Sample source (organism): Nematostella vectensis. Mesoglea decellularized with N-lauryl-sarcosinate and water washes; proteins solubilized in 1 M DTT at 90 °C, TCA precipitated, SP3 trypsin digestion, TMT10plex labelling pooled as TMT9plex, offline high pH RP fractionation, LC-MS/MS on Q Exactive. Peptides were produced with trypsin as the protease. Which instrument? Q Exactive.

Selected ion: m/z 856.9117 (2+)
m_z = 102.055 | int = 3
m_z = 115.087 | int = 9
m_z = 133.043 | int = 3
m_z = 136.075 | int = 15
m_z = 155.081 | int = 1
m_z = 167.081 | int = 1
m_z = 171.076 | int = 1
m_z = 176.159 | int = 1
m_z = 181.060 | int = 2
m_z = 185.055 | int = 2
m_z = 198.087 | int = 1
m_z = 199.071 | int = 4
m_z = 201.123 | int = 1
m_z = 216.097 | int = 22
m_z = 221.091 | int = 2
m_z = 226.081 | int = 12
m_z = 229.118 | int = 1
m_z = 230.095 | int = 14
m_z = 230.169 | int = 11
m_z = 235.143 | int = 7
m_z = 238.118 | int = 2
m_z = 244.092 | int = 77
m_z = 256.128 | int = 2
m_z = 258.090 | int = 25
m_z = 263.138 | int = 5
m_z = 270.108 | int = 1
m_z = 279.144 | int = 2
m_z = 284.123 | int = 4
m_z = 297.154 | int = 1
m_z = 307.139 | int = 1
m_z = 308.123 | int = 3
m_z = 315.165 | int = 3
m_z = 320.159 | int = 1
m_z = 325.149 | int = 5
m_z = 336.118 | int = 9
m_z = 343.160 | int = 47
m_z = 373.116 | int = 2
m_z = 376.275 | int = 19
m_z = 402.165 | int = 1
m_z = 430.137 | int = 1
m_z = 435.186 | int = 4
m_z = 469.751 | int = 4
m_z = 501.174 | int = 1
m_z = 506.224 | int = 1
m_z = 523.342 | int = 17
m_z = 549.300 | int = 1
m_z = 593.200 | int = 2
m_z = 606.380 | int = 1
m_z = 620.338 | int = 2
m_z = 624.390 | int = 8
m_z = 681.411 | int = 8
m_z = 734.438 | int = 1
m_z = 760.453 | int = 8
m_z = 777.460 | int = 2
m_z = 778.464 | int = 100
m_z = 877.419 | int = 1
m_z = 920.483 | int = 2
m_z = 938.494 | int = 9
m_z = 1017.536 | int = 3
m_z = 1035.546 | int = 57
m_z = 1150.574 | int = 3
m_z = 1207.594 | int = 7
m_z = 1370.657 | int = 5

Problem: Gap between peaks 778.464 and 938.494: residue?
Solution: The two peaks differ by 160.030; this matches cysteine (C) with carbamidomethylation, residue mass 160.031.

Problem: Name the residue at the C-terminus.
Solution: Lysine, written K.

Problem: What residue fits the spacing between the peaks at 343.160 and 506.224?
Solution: The gap comes to 163.064. The residue that fits is tyrosine (Y), residue mass 163.063.

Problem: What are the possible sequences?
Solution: NEVYGDPC(+57.02)PGTFK(+229.16) - 99%

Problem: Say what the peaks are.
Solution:
778.464: y5
244.092: b2
1035.546: y7
343.160: b3
258.090: internal-PC(+57.02)
216.097: a2
376.275: y1
523.342: y2
136.075: immonium Y
230.095: internal-PC(+57.02)-CO
226.081: b2-H2O
230.169: whole tag
336.118: internal-YGD
938.494: y6
681.411: y4
760.453: y5-H2O
624.390: y3
235.143: internal-VY-CO
1207.594: y9
1370.657: y10
325.149: b3-H2O
263.138: internal-VY
435.186: internal-VYGD
469.751: y6 2+
133.043: immonium C(cam)
1017.536: y7-H2O
102.055: immonium E
315.165: a3
1150.574: y8
920.483: y6-H2O
238.118: internal-PGT-H2O
373.116: internal-DPC(+57.02)
256.128: internal-PGT
221.091: internal-YG
270.108: internal-GDP
201.123: internal-EV-CO
155.081: internal-PG
320.159: internal-VYG
229.118: internal-EV
430.137: internal-GDPC(+57.02)
606.380: y3-H2O
506.224: b4

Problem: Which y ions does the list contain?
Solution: y1, y2, y3, y4, y5, y6, y7, y8, y9 and y10.

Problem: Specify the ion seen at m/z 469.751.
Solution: Ion y6 2+ is the peak at m/z 469.751: the last 6 residues (CPGTFK), charge 2+.

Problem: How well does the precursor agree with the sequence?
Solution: m/z calculated: 856.9112. Resulting error: +0.6 ppm.

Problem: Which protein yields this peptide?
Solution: SUEL-type lectin domain-containing protein (NEMVEDRAFT_v1g124735, A7SND7), residues 69 to 81 (shared; other genes: 1).